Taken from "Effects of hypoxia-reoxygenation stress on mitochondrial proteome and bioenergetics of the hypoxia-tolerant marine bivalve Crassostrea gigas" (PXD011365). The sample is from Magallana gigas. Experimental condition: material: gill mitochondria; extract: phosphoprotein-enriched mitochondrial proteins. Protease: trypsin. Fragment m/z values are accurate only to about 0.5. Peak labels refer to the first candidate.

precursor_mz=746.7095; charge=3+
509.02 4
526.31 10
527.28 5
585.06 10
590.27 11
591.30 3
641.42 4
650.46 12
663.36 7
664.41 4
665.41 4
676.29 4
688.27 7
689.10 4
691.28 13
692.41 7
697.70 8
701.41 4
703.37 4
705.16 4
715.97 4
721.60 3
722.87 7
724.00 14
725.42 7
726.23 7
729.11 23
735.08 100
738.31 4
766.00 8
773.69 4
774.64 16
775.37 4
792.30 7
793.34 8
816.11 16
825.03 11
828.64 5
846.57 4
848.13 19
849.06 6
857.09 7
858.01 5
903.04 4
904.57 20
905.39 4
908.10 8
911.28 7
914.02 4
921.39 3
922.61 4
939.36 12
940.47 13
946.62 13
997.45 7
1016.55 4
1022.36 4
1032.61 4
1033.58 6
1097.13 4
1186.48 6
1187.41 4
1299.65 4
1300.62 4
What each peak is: 848.13: y17-H2O++ | 774.64: b15++ | 816.11: b16-H2O++ | 724.00: b14++ | 691.28: y7 | 940.47: b9-NH3 or y19-H2O++ | 946.62: b19++ | 650.46: b13++ | 939.36: y9 | 825.03: b16++ | 590.27: y6 | 526.31: b5 | 585.06: b12-H2O++ | 857.09: y17++ | 692.41: y7 isotope | 792.30: y8 | 1186.48: b12 | 1299.65: b13 | 914.02: y18++ | 1187.41: b12 isotope | 1300.62: b13 isotope | 591.30: y6 isotope | 921.39: y9-H2O
Sequences that fit:
#1 LINANPYGNGTAIFTTN(deam)GATAR 0.85
Precursor mass error: -0.4 ppm; Matched intensity: 39%